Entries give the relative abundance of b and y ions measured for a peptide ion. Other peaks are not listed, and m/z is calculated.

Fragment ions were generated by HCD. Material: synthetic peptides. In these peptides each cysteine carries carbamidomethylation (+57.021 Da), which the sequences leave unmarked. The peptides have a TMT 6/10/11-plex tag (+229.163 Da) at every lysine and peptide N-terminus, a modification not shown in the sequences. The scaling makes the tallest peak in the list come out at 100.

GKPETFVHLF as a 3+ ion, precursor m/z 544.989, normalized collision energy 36
moz 166.086; relInt 2; ion y1
moz 279.170; relInt 5; ion y2
moz 322.728; relInt 2; ion b2++
moz 416.229; relInt 4; ion y3
moz 435.776; relInt 5; ion b4++
moz 486.300; relInt 17; ion b5++
moz 559.834; relInt 83; ion b6++
moz 609.368; relInt 100; ion b7++
moz 644.450; relInt 1; ion b2
moz 677.898; relInt 7; ion b8++
moz 1118.661; relInt 4; ion b6
moz 1217.729; relInt 5; ion b7

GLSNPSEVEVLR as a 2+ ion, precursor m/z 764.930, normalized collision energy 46
moz 175.119; relInt 80; ion y1
moz 287.192; relInt 56; ion b1
moz 288.203; relInt 14; ion y2
moz 387.271; relInt 24; ion y3
moz 400.276; relInt 32; ion b2
moz 487.308; relInt 31; ion b3
moz 516.314; relInt 5; ion y4
moz 601.351; relInt 100; ion b4
moz 615.382; relInt 17; ion y5
moz 698.403; relInt 5; ion b5
moz 744.425; relInt 4; ion y6
moz 785.435; relInt 12; ion b6
moz 831.457; relInt 4; ion y7
moz 914.478; relInt 32; ion b7
moz 928.510; relInt 14; ion y8
moz 1013.547; relInt 6; ion b8
moz 1042.553; relInt 2; ion y9
moz 1129.585; relInt 3; ion y10
moz 1142.589; relInt 4; ion b9
moz 1242.669; relInt 1; ion y11

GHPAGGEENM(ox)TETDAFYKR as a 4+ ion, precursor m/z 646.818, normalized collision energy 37
moz 175.119; relInt 16; ion y1
moz 212.629; relInt 7; ion b2++
moz 261.155; relInt 6; ion b3++
moz 287.192; relInt 30; ion b1
moz 296.674; relInt 6; ion b4++
moz 325.185; relInt 6; ion b5++
moz 348.224; relInt 1; ion y3++
moz 353.695; relInt 7; ion b6++
moz 418.217; relInt 6; ion b7++
moz 421.758; relInt 2; ion y4++
moz 424.251; relInt 100; ion b2
moz 457.276; relInt 24; ion y5++
moz 482.738; relInt 3; ion b8++
moz 514.790; relInt 4; ion y6++
moz 521.303; relInt 3; ion b3
moz 532.377; relInt 1; ion y2
moz 539.759; relInt 2; ion b9++
moz 565.314; relInt 7; ion y7++
moz 592.340; relInt 5; ion b4
moz 629.835; relInt 8; ion y8++
moz 649.362; relInt 3; ion b5
moz 680.359; relInt 6; ion y9++
moz 695.440; relInt 2; ion y3
moz 706.383; relInt 3; ion b6
moz 835.426; relInt 3; ion b7
moz 842.509; relInt 1; ion y4
moz 913.546; relInt 5; ion y5
moz 1028.573; relInt 2; ion y6
moz 1129.620; relInt 2; ion y7
moz 1258.663; relInt 1; ion y8
moz 1359.711; relInt 1; ion y9

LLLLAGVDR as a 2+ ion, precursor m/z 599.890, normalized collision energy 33
moz 175.119; relInt 100; ion y1
moz 290.146; relInt 7; ion y2
moz 343.254; relInt 46; ion b1
moz 446.236; relInt 8; ion y4
moz 456.338; relInt 40; ion b2
moz 517.273; relInt 16; ion y5
moz 569.422; relInt 49; ion b3
moz 630.357; relInt 23; ion y6
moz 682.506; relInt 45; ion b4
moz 743.441; relInt 35; ion y7
moz 753.544; relInt 25; ion b5
moz 810.565; relInt 37; ion b6
moz 856.525; relInt 58; ion y8
moz 909.633; relInt 13; ion b7
moz 1024.660; relInt 50; ion b8

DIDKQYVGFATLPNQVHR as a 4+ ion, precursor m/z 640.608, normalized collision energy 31
moz 175.119; relInt 9; ion y1
moz 312.178; relInt 4; ion y2
moz 327.178; relInt 2; ion y5++
moz 345.197; relInt 1; ion b1
moz 375.704; relInt 38; ion y6++
moz 411.246; relInt 4; ion y3
moz 432.246; relInt 4; ion y7++
moz 465.787; relInt 2; ion b4++
moz 518.288; relInt 1; ion y9++
moz 529.816; relInt 17; ion b5++
moz 539.305; relInt 5; ion y4
moz 573.308; relInt 5; ion b3
moz 611.348; relInt 23; ion b6++
moz 653.348; relInt 10; ion y5
moz 660.882; relInt 29; ion b7++
moz 689.393; relInt 46; ion b8++
moz 750.401; relInt 100; ion y6
moz 751.399; relInt 40; ion y13++
moz 762.927; relInt 29; ion b9++
moz 795.770; relInt 1; ion b17+++
moz 798.445; relInt 29; ion b10++
moz 848.969; relInt 45; ion b11++
moz 863.485; relInt 7; ion y7
moz 905.511; relInt 8; ion b12++
moz 930.566; relInt 2; ion b4
moz 964.532; relInt 8; ion y8
moz 1035.569; relInt 3; ion y9
moz 1124.623; relInt 2; ion b16++
moz 1221.688; relInt 1; ion b6
moz 1239.659; relInt 3; ion y11

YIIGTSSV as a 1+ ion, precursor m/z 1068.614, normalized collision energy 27
moz 393.234; relInt 42; ion b1
moz 506.318; relInt 95; ion b2
moz 563.304; relInt 5; ion y6
moz 619.402; relInt 100; ion b3
moz 676.423; relInt 33; ion b4
moz 777.471; relInt 45; ion b5
moz 864.503; relInt 39; ion b6
moz 951.535; relInt 29; ion b7

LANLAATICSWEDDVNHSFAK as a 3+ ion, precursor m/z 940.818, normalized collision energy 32
moz 343.254; relInt 17; ion b1
moz 376.276; relInt 43; ion y1
moz 409.740; relInt 39; ion y5++
moz 414.291; relInt 17; ion b2
moz 447.313; relInt 32; ion y2
moz 466.761; relInt 34; ion y6++
moz 516.295; relInt 17; ion y7++
moz 528.334; relInt 21; ion b3
moz 573.809; relInt 29; ion y8++
moz 594.381; relInt 53; ion y3
moz 631.322; relInt 20; ion y9++
moz 641.418; relInt 27; ion b4
moz 681.413; relInt 100; ion y4
moz 695.844; relInt 10; ion y10++
moz 712.456; relInt 41; ion b5
moz 783.493; relInt 41; ion b6
moz 788.883; relInt 11; ion y11++
moz 818.472; relInt 40; ion y5
moz 832.399; relInt 14; ion y12++
moz 884.540; relInt 44; ion b7
moz 912.415; relInt 15; ion y13++
moz 932.515; relInt 49; ion y6
moz 968.957; relInt 5; ion y14++
moz 997.624; relInt 30; ion b8
moz 1019.481; relInt 9; ion y15++
moz 1031.583; relInt 10; ion y7
moz 1054.999; relInt 12; ion y16++
moz 1070.520; relInt 18; ion b17++
moz 1090.518; relInt 9; ion y17++
moz 1114.036; relInt 13; ion b18++
moz 1146.610; relInt 8; ion y8
moz 1147.060; relInt 7; ion y18++
moz 1157.655; relInt 23; ion b9
moz 1187.570; relInt 7; ion b19++
moz 1204.081; relInt 8; ion y19++
moz 1223.089; relInt 7; ion b20++
moz 1239.600; relInt 7; ion y20++
moz 1244.687; relInt 21; ion b10
moz 1261.637; relInt 22; ion y9
moz 1390.680; relInt 17; ion y10
moz 1430.766; relInt 5; ion b11
moz 1559.809; relInt 10; ion b12
moz 1576.759; relInt 8; ion y11
moz 1663.791; relInt 7; ion y12
moz 1674.836; relInt 10; ion b13
moz 1789.863; relInt 9; ion b14
moz 1823.822; relInt 4; ion y13
moz 1888.931; relInt 4; ion b15

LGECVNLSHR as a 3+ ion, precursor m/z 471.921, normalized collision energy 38
moz 156.593; relInt 4; ion y2++
moz 175.119; relInt 48; ion y1
moz 200.109; relInt 2; ion y3++
moz 256.651; relInt 2; ion y4++
moz 312.178; relInt 17; ion y2
moz 313.672; relInt 2; ion y5++
moz 343.254; relInt 23; ion b1
moz 399.210; relInt 57; ion y3
moz 400.276; relInt 41; ion b2
moz 512.294; relInt 34; ion y4
moz 529.318; relInt 100; ion b3
moz 626.337; relInt 51; ion y5
moz 689.349; relInt 48; ion b4
moz 725.405; relInt 7; ion y6
moz 788.417; relInt 6; ion b5
moz 902.460; relInt 6; ion b6

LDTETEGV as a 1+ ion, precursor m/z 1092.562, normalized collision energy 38
moz 118.086; relInt 1; ion y1
moz 343.254; relInt 31; ion b1
moz 458.281; relInt 100; ion b2
moz 559.329; relInt 24; ion b3
moz 688.371; relInt 48; ion b4
moz 789.419; relInt 17; ion b5
moz 918.462; relInt 13; ion b6
moz 975.483; relInt 7; ion b7

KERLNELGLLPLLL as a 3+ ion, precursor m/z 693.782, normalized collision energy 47
moz 132.102; relInt 6; ion y1
moz 245.186; relInt 12; ion y2
moz 294.218; relInt 2; ion b1++
moz 358.739; relInt 2; ion b2++
moz 436.790; relInt 5; ion b3++
moz 493.332; relInt 2; ion b4++
moz 550.353; relInt 8; ion b5++
moz 587.428; relInt 5; ion b1
moz 614.874; relInt 33; ion b6++
moz 671.416; relInt 18; ion b7++
moz 699.927; relInt 100; ion b8++
moz 716.471; relInt 4; ion b2
moz 756.469; relInt 22; ion b9++
moz 813.011; relInt 3; ion b10++
moz 1228.741; relInt 2; ion b6
moz 1341.825; relInt 1; ion b7
moz 1398.847; relInt 4; ion b8